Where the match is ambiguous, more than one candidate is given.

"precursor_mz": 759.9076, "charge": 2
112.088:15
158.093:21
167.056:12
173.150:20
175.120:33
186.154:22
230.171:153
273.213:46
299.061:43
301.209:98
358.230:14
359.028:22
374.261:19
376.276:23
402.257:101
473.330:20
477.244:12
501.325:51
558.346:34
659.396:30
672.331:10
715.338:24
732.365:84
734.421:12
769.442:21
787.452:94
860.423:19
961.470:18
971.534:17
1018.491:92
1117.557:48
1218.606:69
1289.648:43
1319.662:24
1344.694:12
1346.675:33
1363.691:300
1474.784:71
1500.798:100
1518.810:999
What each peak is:
m/z 175.120: y1 +R
m/z 477.244: y5
m/z 732.365: y8 +PSA
m/z 860.423: y9 +Q
m/z 961.470: y10 +T
m/z 1018.491: y11 +G
m/z 1117.557: y12 +V
m/z 1218.606: y13 +T
m/z 301.209: b1 +[+229.1629]-A
m/z 402.257: b2 +T
m/z 501.325: b3 +V
m/z 558.346: b4 +G
m/z 659.396: b5 +T
m/z 787.452: b6 +Q
m/z 971.534: b8 +PS
m/z 1344.694: b13
m/z 158.093: y1-NH3
m/z 715.338: y8-NH3
m/z 769.442: b6-H2O
m/z 273.213: a1
m/z 374.261: a2
m/z 473.330: a3
m/z 1518.810: p
m/z 112.088: R-NH3 immonium
m/z 230.171: cleaved tag
Putative peptide: [+229.1629]-ATVGTQPSAGSTGR (firm, 99%)
Chemical formula: C59[13C]4H108N19[15N]O23; Monoisotopic mass: 1517.8001 Da; Mass error: +0.4 ppm; Matched intensity: 74%; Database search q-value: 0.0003; Cleavage: one end was not made by the enzyme; Order taken from the database: P7-S8, G10-G13

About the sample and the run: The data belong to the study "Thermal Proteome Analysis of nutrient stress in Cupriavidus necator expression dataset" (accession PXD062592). Species: Cupriavidus necator H16. Digested with trypsin. Mass spectrometer: Q Exactive. These are deconvoluted peaks, so an ion of higher charge, the precursor included, can appear at its 1+ m/z.